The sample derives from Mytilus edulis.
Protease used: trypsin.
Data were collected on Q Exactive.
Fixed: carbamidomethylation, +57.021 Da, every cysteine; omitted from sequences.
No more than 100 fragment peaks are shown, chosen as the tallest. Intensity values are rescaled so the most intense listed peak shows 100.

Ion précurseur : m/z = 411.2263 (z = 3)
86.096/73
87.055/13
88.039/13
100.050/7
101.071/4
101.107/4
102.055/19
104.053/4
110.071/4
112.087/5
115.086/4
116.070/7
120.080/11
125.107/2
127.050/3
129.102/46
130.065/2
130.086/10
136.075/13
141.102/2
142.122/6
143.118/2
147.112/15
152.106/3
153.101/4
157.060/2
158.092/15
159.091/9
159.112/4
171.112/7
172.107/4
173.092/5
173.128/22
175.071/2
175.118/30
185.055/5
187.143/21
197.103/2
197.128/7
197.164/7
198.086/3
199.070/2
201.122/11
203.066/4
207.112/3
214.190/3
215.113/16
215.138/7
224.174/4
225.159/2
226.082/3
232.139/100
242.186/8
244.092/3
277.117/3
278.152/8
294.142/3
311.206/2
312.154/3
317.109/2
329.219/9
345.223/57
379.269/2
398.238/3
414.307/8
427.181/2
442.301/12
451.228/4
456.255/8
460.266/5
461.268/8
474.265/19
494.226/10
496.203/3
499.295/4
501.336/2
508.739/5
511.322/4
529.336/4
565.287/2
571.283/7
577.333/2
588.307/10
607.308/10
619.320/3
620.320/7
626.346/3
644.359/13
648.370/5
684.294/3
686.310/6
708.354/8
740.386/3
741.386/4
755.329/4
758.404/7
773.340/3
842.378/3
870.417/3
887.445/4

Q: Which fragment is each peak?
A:
175.118 y1 +R
232.139 y2 +G
345.223 y3 +I
474.265 y4 +E
588.307 y5 +N
242.186 b2 +KL
329.219 b3 +S
442.301 b4 +L
529.336 b5 +S
644.359 b6 +D
758.404 b7 +N
887.445 b8 +E
158.092 y1-NH3
215.113 y2-NH3
456.255 y4-H2O
571.283 y5-NH3
686.310 y6-NH3
773.340 y7-NH3
224.174 b2-H2O
225.159 b2-NH3
311.206 b3-H2O
511.322 b5-H2O
626.346 b6-H2O
740.386 b7-H2O
870.417 b8-NH3
101.107 a1
214.190 a2
414.307 a4
501.336 a5
143.118 int(IG-CO)
171.112 int(IG)
173.128 int(LS-CO)
175.071 int(SD-CO)
185.055 int(SD-H2O)
201.122 int(LS)
203.066 int(SD)
226.082 int(NE-H2O)
244.092 int(NE)
317.109 int(SDN)
86.096 immonium L/I
87.055 immonium N
88.039 immonium D
102.055 immonium E
112.087 immonium R-NH3

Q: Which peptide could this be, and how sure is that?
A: KLSLSDNEIGR (confidence 99%)

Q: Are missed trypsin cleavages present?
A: Uncut after K1; total 1.